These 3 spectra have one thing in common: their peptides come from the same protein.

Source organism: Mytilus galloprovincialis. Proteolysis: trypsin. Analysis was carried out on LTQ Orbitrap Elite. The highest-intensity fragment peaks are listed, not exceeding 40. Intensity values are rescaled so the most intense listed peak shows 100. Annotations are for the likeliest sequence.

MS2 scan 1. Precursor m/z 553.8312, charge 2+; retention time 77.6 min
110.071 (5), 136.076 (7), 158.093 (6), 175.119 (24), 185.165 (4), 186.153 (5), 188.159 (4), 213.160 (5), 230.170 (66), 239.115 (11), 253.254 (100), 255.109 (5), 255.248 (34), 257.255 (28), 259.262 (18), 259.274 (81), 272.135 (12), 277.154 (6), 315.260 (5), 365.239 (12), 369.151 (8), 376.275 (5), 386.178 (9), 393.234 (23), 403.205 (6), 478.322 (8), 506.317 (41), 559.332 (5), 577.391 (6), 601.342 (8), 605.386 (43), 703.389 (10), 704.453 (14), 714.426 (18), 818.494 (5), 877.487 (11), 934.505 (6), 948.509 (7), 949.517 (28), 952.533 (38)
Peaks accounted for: [(175.119, "y1"), (403.205, "y3"), (601.342, "y5"), (714.426, "y6"), (393.234, "b1"), (506.317, "b2"), (605.386, "b3"), (704.453, "b4"), (818.494, "b5"), (158.093, "y1-NH3"), (272.135, "y2-NH3"), (386.178, "y3-NH3"), (365.239, "a1"), (478.322, "a2"), (577.391, "a3"), (136.076, "Imm-Y"), (230.170, "intact tag")]
Proposed peptide: (+229.16)-YLVVNNR
Assignment confidence: high
Next best: none

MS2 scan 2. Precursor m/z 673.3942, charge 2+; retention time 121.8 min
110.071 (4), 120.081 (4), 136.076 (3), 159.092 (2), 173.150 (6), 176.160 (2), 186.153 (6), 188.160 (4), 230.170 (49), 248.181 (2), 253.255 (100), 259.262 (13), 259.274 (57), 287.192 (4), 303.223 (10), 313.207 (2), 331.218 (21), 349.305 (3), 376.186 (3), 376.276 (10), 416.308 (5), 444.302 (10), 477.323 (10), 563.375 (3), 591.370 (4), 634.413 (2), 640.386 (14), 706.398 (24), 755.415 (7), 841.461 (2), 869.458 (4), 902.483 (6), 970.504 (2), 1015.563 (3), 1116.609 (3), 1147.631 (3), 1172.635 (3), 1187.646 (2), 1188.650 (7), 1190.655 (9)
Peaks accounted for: [(376.276, "y1"), (477.323, "y2"), (640.386, "y3"), (755.415, "y4"), (902.483, "y5"), (1015.563, "y6"), (331.218, "b1"), (444.302, "b2"), (591.370, "b3"), (706.398, "b4"), (869.458, "b5"), (970.504, "b6"), (303.223, "a1"), (416.308, "a2"), (563.375, "a3"), (841.461, "a5"), (376.186, "int(LFD)"), (120.081, "Imm-F"), (136.076, "Imm-Y"), (230.170, "intact tag")]
Proposed peptide: (+229.16)-TLFDYTK(+229.16)
Assignment confidence: high
Next best: none

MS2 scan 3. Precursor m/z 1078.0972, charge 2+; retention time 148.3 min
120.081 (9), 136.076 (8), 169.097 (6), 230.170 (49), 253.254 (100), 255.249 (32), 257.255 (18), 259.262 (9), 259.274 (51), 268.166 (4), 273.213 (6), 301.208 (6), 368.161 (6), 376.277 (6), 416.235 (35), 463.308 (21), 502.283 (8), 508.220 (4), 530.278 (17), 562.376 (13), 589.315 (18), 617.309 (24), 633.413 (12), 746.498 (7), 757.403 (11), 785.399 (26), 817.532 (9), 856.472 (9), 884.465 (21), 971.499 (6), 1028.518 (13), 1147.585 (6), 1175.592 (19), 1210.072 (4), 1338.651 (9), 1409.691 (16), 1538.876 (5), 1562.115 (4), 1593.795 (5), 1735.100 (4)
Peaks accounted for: [(376.277, "y1"), (463.308, "y2"), (562.376, "y3"), (633.413, "y4"), (746.498, "y5"), (817.532, "y6"), (1538.876, "y13"), (301.208, "b1"), (416.235, "b2"), (530.278, "b3"), (617.309, "b4"), (785.399, "b6"), (884.465, "b7"), (971.499, "b8"), (1028.518, "b9"), (1175.592, "b10"), (1338.651, "b11"), (1409.691, "b12"), (273.213, "a1"), (502.283, "a3"), (589.315, "a4"), (757.403, "a6"), (856.472, "a7"), (169.097, "int(PA)"), (268.166, "int(PAV)"), (368.161, "int(GFY)"), (120.081, "Imm-F"), (136.076, "Imm-Y"), (230.170, "intact tag")]
Proposed peptide: (+229.16)-ADNSPAVSGFYAIAVSK(+229.16)
Assignment confidence: high
Next best: none

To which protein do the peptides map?
Uncharacterized protein (MGAL_10B068679, A0A8B6CG35).

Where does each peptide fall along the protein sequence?
ADNSPAVSGFYAIAVSK (36-52), TLFDYTK (74-80), YLVVNNR (84-90).

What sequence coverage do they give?
The covered part amounts to 31 of 209 residues (15%).